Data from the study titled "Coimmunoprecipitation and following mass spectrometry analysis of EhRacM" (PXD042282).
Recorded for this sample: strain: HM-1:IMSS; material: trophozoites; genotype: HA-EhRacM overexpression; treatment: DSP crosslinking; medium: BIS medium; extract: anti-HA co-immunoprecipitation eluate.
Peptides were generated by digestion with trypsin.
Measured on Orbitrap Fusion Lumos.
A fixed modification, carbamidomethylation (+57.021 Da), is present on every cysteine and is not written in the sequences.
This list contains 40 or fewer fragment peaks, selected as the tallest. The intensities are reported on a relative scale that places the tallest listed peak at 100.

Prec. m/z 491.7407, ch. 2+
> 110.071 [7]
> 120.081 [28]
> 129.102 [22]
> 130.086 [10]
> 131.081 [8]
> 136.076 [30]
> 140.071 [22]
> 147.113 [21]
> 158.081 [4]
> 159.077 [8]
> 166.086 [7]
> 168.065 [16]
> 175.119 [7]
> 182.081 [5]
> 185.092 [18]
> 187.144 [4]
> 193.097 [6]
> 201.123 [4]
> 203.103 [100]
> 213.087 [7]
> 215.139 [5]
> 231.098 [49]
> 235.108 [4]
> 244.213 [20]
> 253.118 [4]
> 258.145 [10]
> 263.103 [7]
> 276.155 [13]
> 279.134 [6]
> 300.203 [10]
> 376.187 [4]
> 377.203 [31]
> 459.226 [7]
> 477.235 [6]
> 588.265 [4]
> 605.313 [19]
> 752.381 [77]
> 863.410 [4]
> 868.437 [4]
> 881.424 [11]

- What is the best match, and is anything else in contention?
  TEFDITEK (high, 99%)

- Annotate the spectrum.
  120.08,imm(F)
129.10,y(1)-18
130.09,y(1)-17
147.11,y(1)
187.14,int IT-28
203.10,a(2)
213.09,b(2)-18
215.14,int IT
231.10,b(2)
235.11,int FD-28
258.15,y(2)-18
263.10,int FD
276.16,y(2)
376.19,int FDI
377.20,y(3)
477.24,int FDIT
588.27,b(5)-18
605.31,y(5)
752.38,y(6)
863.41,y(7)-18
881.42,y(7)

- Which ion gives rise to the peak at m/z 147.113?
  The peak at m/z 147.113 comes from y(1), that is, the last residue (K), charge 1+.

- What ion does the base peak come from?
  m/z 203.103 is a(2): the first 2 residues (TE), charge 1+, minus CO.